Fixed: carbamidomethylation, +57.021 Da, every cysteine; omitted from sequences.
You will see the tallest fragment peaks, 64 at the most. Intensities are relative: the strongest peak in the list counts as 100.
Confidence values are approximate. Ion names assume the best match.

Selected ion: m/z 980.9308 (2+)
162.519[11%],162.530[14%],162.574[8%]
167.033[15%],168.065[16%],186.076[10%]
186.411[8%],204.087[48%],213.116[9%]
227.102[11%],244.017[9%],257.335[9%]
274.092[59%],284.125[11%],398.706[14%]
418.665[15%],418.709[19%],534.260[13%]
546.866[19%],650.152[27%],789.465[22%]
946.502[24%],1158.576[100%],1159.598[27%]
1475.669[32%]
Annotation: 534.260 y4, 946.502 y8, 1158.576 y10 +PD, 1475.669 y13 +GME, 284.125 internal GPE
Proposed sequence: DSGPEGMEPDGIIESNWK
Probability correct: 0.60

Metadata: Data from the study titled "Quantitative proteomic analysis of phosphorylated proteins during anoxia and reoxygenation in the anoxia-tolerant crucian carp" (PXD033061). The sample is from Carassius carassius. Sample details: material: brain; extract: phosphopeptides (TiO2 enrichment). The protease here was trypsin. The experiment used Q Exactive as its mass spectrometer.